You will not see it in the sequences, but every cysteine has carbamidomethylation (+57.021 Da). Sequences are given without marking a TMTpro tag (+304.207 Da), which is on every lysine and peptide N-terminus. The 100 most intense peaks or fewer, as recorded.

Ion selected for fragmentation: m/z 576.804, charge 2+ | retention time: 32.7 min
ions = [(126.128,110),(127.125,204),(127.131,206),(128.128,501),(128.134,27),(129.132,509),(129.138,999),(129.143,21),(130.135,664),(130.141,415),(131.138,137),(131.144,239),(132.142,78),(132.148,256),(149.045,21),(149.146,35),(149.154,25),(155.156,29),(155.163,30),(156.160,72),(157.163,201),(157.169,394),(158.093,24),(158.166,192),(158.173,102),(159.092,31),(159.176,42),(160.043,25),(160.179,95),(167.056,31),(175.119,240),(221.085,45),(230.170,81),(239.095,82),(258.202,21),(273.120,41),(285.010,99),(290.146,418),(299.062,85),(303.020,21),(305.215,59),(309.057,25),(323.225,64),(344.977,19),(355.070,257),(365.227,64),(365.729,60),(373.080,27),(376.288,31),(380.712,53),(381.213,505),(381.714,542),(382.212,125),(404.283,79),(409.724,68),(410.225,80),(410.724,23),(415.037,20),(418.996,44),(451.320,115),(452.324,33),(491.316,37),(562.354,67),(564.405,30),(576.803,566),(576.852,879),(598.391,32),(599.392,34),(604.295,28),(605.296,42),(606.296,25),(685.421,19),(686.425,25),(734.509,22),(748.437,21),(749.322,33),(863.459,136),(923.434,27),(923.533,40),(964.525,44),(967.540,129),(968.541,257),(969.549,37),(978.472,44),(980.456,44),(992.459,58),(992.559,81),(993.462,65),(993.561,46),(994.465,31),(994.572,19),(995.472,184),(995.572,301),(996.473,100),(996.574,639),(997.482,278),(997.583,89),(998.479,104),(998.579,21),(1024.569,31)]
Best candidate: VSAWDDR - confident, 99%
Modifications: only the fixed ones | Theoretical neutral mass: 1151.5896 Da | Explained intensity: 45% | From protein: Cytochrome c oxidase subunit 6B1 (Cox6b1, P56391) | Residues: 70-76 | Taxon: Mus musculus | Observed mass: 1151.593 Da | Termini: one end was not made by the enzyme | Stretches of unproven order: none
Assignments:
tag reporter 129.138
tag reporter 130.135
prec^2+ 576.803
tag reporter 129.132
tag reporter 128.128
y2 290.146
tag reporter 130.141
tag reporter 132.148
y1 175.119
tag reporter 131.144
tag reporter 127.131
tag reporter 127.125
tag reporter 131.138
b5 863.459
tag reporter 126.128
b1 404.283
tag reporter 132.142
b3 562.354
cleaved tag 305.215
y2-NH3 273.120
b2 491.316
y6 749.322
imm. W 159.092
a1 376.288
tag reporter 128.134
y1-NH3 158.093
b4 748.437
tag reporter 129.143

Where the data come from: The biological material was derived from Mus musculus. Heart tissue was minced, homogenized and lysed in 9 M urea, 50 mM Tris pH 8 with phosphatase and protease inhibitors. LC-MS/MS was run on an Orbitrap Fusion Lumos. Recorded for this sample: material: heart. The sample was digested using trypsin. Note that the data were acquired on Orbitrap Fusion Lumos with HCD fragmentation.